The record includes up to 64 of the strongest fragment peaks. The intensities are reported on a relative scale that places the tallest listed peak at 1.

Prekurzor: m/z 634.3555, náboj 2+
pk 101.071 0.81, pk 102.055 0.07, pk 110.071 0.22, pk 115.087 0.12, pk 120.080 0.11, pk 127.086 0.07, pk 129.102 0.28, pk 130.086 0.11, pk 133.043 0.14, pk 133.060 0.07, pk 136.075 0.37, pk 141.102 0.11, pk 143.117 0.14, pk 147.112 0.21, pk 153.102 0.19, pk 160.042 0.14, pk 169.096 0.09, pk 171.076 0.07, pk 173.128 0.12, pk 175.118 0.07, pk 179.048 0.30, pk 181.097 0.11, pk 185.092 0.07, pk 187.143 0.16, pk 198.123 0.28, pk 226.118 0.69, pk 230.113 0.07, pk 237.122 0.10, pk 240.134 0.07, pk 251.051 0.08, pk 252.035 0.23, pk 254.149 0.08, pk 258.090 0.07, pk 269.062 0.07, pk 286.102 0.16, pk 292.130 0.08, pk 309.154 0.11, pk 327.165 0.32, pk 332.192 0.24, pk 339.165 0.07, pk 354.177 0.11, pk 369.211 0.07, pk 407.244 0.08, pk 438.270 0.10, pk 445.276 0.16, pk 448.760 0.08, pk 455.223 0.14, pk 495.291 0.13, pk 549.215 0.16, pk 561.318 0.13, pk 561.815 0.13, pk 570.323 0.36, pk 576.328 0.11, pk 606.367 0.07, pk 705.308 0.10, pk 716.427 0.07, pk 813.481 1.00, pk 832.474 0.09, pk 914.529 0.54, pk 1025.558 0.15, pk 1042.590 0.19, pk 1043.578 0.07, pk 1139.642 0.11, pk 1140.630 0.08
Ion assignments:
147.112: y1 +K
332.192: y3 +GQ
445.276: y4 +L
716.427: y7 +SAL
813.481: y8 +P
407.244: y8^2
914.529: y9 +T
1042.590: y10 +Q
1139.642: y11 +P
570.323: y11^2
226.118: b2 +[Carbamidomethyl]-AP
354.177: b3 +Q
455.223: b4 +T
129.102: y1-H2O
130.086: y1-NH3
448.760: y9-H2O^2
1025.558: y10-NH3
561.318: y11-H2O^2
561.815: y11-NH3^2
101.071: a1
198.123: a2
185.092: int. PS
230.113: int. QT
309.154: int. PQT-H2O
327.165: int. PQT
369.211: int. PSAL
Best match: [Carbamidomethyl]-APQTPSALLGQK
Confidence: 85%
Alternatives: other, probability 15%
Molecular formula: C55H94N16O18 | Calculated monoisotopic mass: 1266.6932 Da | Mass error: +2.6 ppm | Intensity explained: 59% | Bond coverage: 8 of 11 | Protein match: DNA-binding protein RFX7 (RFX7, Q2KHR2)

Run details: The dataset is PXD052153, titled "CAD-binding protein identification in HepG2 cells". The sample is from Homo sapiens. Experimental condition: strain: HepG2; material: cell lysate; genotype: stable expression of FLAG-tagged CAD; treatment: pull-down with bait FLAG-CAD; extract: anti-FLAG M2 affinity purification, on-bead tryptic digest. Digestion enzyme: trypsin. These are HCD spectra acquired on Q Exactive.